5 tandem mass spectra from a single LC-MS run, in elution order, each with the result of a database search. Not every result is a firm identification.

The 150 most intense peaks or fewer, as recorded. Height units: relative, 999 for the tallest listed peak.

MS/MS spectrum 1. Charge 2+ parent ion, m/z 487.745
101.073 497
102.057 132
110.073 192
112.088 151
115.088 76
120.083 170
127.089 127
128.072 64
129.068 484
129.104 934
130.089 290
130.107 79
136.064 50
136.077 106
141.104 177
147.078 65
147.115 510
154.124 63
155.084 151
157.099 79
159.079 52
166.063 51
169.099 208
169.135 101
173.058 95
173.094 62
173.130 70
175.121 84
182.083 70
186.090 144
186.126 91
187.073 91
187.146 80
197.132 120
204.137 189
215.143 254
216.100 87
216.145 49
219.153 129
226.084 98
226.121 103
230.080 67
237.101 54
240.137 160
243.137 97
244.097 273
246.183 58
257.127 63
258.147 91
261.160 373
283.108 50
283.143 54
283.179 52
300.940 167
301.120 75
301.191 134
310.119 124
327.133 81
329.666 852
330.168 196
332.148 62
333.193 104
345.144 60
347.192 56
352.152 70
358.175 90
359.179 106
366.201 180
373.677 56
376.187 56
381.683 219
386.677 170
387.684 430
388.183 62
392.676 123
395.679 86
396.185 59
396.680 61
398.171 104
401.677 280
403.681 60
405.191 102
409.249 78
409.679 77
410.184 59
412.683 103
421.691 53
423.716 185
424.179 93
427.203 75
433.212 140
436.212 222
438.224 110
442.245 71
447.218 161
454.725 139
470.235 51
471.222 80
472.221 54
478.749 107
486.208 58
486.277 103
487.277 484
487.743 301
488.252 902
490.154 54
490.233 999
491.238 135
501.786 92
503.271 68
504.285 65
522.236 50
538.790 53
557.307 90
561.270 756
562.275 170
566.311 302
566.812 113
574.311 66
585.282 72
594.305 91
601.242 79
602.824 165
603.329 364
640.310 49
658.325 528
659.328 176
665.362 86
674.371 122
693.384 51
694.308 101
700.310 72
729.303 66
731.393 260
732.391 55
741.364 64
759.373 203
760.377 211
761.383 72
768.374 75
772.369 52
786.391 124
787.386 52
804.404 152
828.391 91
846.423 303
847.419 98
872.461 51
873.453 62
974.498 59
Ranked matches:
1. GADGAGHYVK, secure, 99%
Mods: none
Theoretical neutral mass: 973.4617 Da
Intensity explained: 26%
Protein's organism: Brochothrix thermosphacta
Peak annotations: 147.115 -> y(1) +K | 246.183 -> y(2) +V | 409.249 -> y(3) +Y | 603.329 -> y(5) +GH | 674.371 -> y(6) +A | 731.393 -> y(7) +G | 366.201 -> y(7)++ | 846.423 -> y(8) +D | 423.716 -> y(8)++ | 129.068 -> b(2) +GA | 244.097 -> b(3) +D | 301.120 -> b(4) +G | 729.303 -> b(8) | 129.104 -> y(1)-H2O | 130.089 -> y(1)-NH3 | 226.084 -> b(3)-H2O | 283.108 -> b(4)-H2O | 101.073 -> a(2) | 216.100 -> a(3) | 487.743 -> prec++ | 186.090 -> GAG internal | 110.073 -> imm H | 136.077 -> imm Y | 130.107 -> y(1)-H2O isotope | 732.391 -> y(7) isotope | 847.419 -> y(8) isotope

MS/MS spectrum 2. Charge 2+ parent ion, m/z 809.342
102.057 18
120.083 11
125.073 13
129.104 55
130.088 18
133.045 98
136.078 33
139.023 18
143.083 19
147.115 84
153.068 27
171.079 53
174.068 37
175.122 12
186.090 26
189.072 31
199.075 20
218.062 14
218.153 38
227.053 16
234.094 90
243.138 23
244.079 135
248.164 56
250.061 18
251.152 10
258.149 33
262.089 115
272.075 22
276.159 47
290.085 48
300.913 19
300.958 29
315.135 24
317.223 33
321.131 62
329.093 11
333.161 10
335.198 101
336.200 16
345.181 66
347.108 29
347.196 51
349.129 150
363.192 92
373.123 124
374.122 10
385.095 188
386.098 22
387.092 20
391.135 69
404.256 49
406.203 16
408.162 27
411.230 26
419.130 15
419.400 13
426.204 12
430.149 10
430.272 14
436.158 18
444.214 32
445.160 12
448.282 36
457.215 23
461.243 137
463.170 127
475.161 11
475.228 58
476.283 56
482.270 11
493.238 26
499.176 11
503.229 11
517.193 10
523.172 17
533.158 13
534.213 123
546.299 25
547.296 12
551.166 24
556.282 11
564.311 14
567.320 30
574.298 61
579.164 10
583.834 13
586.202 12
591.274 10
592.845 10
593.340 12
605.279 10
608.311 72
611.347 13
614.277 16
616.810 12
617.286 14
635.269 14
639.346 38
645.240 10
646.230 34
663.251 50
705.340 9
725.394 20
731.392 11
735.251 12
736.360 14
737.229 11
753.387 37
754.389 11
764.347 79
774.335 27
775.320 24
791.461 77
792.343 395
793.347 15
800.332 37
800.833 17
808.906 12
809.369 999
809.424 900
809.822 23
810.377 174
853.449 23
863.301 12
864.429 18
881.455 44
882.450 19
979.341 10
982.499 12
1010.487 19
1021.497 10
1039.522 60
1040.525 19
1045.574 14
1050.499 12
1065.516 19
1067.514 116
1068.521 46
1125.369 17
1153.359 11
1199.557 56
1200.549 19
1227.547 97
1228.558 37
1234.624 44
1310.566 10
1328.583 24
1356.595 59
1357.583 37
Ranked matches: no reliable match

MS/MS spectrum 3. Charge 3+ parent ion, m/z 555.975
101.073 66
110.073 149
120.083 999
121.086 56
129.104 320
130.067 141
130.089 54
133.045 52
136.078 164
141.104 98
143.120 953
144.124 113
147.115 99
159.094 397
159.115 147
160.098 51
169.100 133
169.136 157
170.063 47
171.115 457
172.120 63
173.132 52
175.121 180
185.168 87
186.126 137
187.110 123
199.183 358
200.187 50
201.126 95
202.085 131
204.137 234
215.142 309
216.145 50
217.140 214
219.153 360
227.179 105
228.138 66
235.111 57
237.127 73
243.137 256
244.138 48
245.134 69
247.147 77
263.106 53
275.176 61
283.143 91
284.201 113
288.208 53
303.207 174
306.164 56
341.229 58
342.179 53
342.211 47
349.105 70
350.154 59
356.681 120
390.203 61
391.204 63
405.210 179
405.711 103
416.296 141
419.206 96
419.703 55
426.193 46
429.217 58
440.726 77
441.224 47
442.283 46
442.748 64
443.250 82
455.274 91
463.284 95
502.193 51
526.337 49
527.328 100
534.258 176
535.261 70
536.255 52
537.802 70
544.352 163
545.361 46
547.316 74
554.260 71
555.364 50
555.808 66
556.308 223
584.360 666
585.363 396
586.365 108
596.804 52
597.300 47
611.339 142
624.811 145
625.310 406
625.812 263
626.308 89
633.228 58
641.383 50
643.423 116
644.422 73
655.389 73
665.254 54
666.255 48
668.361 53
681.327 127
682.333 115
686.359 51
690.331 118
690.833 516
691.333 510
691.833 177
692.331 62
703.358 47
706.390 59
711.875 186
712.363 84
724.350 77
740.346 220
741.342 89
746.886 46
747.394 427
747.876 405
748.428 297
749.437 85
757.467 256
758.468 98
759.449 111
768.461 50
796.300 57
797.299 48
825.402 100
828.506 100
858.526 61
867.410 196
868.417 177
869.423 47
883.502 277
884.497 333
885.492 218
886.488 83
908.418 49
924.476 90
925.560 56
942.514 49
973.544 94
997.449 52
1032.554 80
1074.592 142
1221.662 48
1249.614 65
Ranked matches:
1. FDKYWPANVQIVGK via the M+1 peak, secure, 99%
Mods: none
Theoretical neutral mass: 1663.8722 Da
Intensity explained: 27%
Protein's organism: Brochothrix thermosphacta
Peak annotations: 147.115 -> y(1) +K | 204.137 -> y(2) +G | 303.207 -> y(3) +V | 416.296 -> y(4) +I | 544.352 -> y(5) +Q | 643.423 -> y(6) +V | 757.467 -> y(7) +N | 828.506 -> y(8) +A | 925.560 -> y(9) +P | 463.284 -> y(9)++ | 263.106 -> b(2) +FD | 391.204 -> b(3) +K | 740.346 -> b(5) +YW | 419.206 -> b(6)++ +P | 1249.614 -> b(10) | 625.310 -> b(10)++ | 129.104 -> y(1)-H2O | 130.089 -> y(1)-NH3 | 186.126 -> y(2)-H2O | 187.110 -> y(2)-NH3 | 527.328 -> y(5)-NH3 | 536.255 -> b(4)-H2O | 235.111 -> a(2) | 283.143 -> PAN internal | 342.179 -> NVQ internal | 101.073 -> imm Q | 120.083 -> imm F | 136.078 -> imm Y | 159.094 -> imm W | 121.086 -> imm F isotope | 160.098 -> imm W isotope | 625.812 -> b(10)++ isotope | 626.308 -> b(10)++ 2nd isotope | 644.422 -> y(6) isotope | 741.342 -> b(5) isotope | 758.468 -> y(7) isotope

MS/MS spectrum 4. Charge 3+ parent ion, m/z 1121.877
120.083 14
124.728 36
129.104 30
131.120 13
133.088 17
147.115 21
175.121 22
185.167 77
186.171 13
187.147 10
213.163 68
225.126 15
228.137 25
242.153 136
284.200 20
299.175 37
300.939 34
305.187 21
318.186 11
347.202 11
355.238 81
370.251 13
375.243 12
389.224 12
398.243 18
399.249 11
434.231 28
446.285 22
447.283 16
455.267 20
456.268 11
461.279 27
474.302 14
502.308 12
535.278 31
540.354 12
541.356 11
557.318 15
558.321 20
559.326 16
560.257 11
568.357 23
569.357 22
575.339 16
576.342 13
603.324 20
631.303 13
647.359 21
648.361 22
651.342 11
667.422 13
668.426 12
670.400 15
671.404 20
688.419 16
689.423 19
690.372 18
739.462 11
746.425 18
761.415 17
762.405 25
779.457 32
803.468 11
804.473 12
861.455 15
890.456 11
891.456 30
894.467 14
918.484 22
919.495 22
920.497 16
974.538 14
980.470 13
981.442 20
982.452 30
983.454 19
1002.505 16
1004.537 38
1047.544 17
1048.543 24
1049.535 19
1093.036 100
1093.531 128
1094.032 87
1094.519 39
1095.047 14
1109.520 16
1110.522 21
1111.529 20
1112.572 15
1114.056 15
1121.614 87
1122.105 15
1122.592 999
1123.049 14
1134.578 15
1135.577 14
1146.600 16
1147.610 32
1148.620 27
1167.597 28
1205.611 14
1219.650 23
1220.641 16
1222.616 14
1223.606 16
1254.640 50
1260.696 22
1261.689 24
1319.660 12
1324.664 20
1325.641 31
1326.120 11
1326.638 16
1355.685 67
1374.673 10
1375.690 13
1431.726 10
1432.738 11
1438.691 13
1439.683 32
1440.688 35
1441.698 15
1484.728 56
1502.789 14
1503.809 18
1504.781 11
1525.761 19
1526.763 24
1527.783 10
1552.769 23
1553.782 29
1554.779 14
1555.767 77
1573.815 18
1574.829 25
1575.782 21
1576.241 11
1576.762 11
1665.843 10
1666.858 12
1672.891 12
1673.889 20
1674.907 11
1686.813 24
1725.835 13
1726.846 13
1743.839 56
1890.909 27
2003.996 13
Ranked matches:
1. IVASNDLDENMIMHLM[+15.9949]AQNAC[+57.0215]IDVWGVGTK via the M+2 peak, outside chance, 35%
2. IVASNDLDENMIM[+15.9949]HLMAQNAC[+57.0215]IDVWGVGTK via the M+2 peak, outside chance, 15%
3. IVASNDLDENM[+15.9949]IMHLMAQNAC[+57.0215]IDVWGVGTK via the M+2 peak, outside chance, 15%
4. IVASNDLDEN[+0.9840]M[+15.9949]IMHLMAQNAC[+57.0215]IDVWGVGTK via the M+1 peak, outside chance, 10%
Peak annotations under the best match: 147.115 -> y(1) +K | 305.187 -> y(3) +GT | 461.279 -> y(5) +GV | 647.359 -> y(6) +W | 746.425 -> y(7) +V | 861.455 -> y(8) +D | 974.538 -> y(9) +I | 1134.578 -> y(10) +C[+57.0215] | 1205.611 -> y(11) +A | 1319.660 -> y(12) +N | 213.163 -> b(2) +IV | 284.200 -> b(3) +A | 129.104 -> y(1)-H2O | 185.167 -> a(2) | 186.171 -> a(2) isotope | 648.361 -> y(6) isotope | 1135.577 -> y(10) isotope

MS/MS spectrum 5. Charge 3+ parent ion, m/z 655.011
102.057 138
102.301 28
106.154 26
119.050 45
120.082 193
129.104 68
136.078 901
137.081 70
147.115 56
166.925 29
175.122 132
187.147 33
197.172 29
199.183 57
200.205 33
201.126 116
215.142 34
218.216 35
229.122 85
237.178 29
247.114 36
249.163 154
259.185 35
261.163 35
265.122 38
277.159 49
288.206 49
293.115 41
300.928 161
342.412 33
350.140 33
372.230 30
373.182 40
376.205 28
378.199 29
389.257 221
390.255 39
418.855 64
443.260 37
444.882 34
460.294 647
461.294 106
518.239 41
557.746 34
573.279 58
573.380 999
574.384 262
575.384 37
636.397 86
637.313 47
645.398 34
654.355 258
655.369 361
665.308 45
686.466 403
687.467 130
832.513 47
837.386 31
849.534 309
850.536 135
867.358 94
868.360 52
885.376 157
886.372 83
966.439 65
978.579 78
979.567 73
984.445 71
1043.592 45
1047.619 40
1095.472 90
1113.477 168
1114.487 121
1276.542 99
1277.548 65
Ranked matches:
1. EDKYFSDVEYIIATIR via the M+1 peak, secure, 99%
Mods: none
Theoretical neutral mass: 1960.9782 Da
Intensity explained: 73%
Peak annotations: 175.122 -> y(1) +R | 288.206 -> y(2) +I | 389.257 -> y(3) +T | 460.294 -> y(4) +A | 573.380 -> y(5) +I | 686.466 -> y(6) +I | 849.534 -> y(7) +Y | 978.579 -> y(8) +E | 373.182 -> b(3) +EDK | 885.376 -> b(7) | 984.445 -> b(8) +V | 1276.542 -> b(10) +EY | 372.230 -> y(3)-NH3 | 832.513 -> y(7)-NH3 | 665.308 -> b(5)-H2O | 867.358 -> b(7)-H2O | 966.439 -> b(8)-H2O | 1095.472 -> b(9)-H2O | 102.057 -> a(1) | 187.147 -> TI-CO internal | 201.126 -> VE-CO internal | 215.142 -> TI internal | 229.122 -> VE internal | 249.163 -> YI-CO internal | 265.122 -> EY-CO internal | 277.159 -> YI internal | 293.115 -> EY internal | 350.140 -> FSD internal | 120.082 -> imm F | 136.078 -> imm Y | 137.081 -> imm Y isotope | 461.294 -> y(4) isotope | 574.384 -> y(5) isotope | 575.384 -> y(5) 2nd isotope | 687.467 -> y(6) isotope | 850.536 -> y(7) isotope | 868.360 -> b(7)-H2O isotope | 886.372 -> b(7) isotope | 1277.548 -> b(10) isotope

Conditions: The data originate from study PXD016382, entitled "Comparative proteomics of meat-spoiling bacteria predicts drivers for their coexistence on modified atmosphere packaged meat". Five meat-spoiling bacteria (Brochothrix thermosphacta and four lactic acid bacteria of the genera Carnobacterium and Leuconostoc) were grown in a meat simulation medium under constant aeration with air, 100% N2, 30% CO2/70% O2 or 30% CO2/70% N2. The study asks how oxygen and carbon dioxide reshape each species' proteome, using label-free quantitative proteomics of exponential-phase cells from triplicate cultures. Sample conditions: material: bacterial cells; medium: meat simulation medium; time: exponential growth phase. Digestion of the proteins employed trypsin. Which instrument and fragmentation? Q Exactive HF-X and HCD.